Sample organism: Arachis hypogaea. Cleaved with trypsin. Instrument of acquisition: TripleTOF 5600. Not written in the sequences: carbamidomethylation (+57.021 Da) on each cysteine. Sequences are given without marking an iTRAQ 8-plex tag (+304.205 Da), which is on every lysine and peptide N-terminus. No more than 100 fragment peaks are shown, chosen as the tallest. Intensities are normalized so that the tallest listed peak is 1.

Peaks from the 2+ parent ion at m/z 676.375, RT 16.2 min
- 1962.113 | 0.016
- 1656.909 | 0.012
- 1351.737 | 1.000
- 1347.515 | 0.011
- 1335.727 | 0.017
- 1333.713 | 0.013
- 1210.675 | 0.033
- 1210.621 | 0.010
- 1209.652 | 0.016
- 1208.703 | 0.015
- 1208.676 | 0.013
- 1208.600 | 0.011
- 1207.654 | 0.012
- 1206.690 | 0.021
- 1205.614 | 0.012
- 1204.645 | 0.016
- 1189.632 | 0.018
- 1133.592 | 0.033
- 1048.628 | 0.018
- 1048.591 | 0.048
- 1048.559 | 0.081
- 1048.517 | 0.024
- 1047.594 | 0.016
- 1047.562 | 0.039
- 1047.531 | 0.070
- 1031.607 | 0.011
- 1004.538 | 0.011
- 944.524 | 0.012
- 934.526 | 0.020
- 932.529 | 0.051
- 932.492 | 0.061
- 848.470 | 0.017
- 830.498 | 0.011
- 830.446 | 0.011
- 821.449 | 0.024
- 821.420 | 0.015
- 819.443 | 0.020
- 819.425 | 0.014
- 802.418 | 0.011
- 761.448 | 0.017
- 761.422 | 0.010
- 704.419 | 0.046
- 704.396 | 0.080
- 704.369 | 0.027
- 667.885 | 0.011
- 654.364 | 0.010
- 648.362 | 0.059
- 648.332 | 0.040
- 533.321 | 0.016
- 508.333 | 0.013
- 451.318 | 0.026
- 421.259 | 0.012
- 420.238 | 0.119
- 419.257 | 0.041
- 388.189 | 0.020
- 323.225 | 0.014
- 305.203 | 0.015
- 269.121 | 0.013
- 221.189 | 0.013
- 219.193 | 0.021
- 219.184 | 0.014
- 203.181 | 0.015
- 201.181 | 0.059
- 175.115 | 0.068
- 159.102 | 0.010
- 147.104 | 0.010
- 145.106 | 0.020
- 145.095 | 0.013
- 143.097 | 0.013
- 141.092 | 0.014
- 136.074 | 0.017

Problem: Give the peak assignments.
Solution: y6 at 704.396, y7 at 819.425, y8 at 932.492, b1 at 420.238, b2 at 533.321, b3 at 648.362, b4 at 761.422, b5 at 848.470, b7 at 1048.591, y3-NH3 at 388.189, b5-H2O at 830.446, parent at 1351.737

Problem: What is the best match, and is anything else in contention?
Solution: DIDLSVTER
Confidence in the match: 0.99

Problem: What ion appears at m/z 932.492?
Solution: The ion at m/z 932.492 is y8, corresponding to the last 8 residues (IDLSVTER), charge 1+.

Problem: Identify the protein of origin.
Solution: UVR domain-containing protein (Ahy_B03g063911, A0A444ZYU1), residues 756 to 764 (shared; other genes: 1).

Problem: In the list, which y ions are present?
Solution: y6, y7 and y8.

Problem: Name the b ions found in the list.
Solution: b1, b2, b3, b4, b5 and b7.